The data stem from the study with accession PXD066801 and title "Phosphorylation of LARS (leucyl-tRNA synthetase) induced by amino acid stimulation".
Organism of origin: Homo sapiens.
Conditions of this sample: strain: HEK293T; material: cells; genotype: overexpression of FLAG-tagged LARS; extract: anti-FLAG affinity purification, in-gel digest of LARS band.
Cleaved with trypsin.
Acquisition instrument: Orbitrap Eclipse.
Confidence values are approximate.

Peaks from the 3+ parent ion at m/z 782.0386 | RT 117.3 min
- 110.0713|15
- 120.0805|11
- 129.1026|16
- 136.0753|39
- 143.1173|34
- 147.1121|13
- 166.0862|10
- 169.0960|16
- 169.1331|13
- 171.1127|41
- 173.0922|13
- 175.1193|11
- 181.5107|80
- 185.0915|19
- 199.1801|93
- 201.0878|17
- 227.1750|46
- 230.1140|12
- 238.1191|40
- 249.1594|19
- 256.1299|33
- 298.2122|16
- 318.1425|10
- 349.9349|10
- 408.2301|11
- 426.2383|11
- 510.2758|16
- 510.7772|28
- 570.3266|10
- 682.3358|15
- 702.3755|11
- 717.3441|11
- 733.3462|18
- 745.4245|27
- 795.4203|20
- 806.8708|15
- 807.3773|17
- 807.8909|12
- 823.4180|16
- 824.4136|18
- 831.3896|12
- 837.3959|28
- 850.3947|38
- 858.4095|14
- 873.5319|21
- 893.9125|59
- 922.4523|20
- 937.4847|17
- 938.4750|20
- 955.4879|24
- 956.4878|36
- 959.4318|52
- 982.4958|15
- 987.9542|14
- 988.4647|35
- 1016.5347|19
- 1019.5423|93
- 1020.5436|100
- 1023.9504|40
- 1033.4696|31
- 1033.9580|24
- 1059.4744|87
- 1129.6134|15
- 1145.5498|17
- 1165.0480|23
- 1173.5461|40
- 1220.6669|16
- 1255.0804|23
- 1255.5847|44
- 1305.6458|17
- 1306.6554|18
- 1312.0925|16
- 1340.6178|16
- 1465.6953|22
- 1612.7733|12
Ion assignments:
y1	175.1193
y6	745.4245
y7	873.5319
y11	1305.6458
y12	1465.6953
y12²⁺	733.3462
y13	1612.7733
y13²⁺	806.8708
y14²⁺	850.3947
y15²⁺	893.9125
y16²⁺	959.4318
y17²⁺	1023.9504
y18²⁺	1059.4744
b2	227.1750
b3	298.2122
a2	199.1801
immonium F	120.0805
y13²⁺ iso1	807.3773
y11 iso1	1306.6554
Likeliest peptide: LLAEMSSFC(+57.02)GDMEKLETNLR
Match confidence: confident, 99%
Could also be: none found
Molecular formula: C98H162N26O34S3 | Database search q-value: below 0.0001 | Protein's organism: Homo sapiens | Measured neutral mass: 2343.094 Da